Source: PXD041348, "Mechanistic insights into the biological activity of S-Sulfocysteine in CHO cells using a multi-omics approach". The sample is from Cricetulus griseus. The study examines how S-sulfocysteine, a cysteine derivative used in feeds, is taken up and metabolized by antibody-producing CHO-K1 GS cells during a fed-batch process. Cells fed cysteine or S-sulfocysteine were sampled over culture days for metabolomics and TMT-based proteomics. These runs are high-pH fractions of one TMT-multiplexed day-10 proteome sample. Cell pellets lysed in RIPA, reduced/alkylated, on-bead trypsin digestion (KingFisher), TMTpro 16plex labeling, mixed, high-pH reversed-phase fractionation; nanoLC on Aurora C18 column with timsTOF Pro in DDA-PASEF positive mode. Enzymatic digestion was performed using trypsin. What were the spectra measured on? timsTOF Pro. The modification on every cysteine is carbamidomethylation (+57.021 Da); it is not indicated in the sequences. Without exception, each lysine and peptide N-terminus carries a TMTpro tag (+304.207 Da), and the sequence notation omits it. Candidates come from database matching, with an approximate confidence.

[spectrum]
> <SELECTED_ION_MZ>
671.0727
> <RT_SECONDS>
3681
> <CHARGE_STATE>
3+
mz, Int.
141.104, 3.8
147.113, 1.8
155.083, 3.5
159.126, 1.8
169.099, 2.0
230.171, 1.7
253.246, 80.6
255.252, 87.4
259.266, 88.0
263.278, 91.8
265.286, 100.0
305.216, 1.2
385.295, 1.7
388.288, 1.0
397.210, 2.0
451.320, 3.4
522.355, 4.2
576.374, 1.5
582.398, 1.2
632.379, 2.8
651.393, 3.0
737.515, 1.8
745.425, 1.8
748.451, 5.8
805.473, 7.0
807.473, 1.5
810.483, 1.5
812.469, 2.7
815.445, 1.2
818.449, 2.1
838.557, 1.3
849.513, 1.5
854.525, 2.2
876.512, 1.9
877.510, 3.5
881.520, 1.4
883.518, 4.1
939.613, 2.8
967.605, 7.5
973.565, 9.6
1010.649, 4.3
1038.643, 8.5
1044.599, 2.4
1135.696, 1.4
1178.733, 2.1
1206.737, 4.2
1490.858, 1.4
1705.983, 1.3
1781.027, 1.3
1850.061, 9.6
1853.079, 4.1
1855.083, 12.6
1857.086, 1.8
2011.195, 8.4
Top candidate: KTEAPAGPEAK [90%]
PTMs: only the fixed ones; Formula: C71[13C]21H154N16[15N]6O26; Monoisotopic mass: 2010.1931 Da; Share of listed intensity explained: 14%; Organism: Cricetulus griseus
Peaks accounted for:
m/z 305.22: whole tag
m/z 451.32: y1
m/z 522.36: y2
m/z 632.38: b7^2
m/z 651.39: y3
m/z 737.52: b1
m/z 745.43: b9^2
m/z 748.45: y4
m/z 805.47: y5
m/z 838.56: b2
m/z 876.51: y6
m/z 939.61: a3
m/z 967.61: b3
m/z 973.57: y7
m/z 1010.65: a4
m/z 1038.64: b4
m/z 1044.60: y8
m/z 1135.70: b5
m/z 1178.73: a6
m/z 1206.74: b6
m/z 2011.20: precursor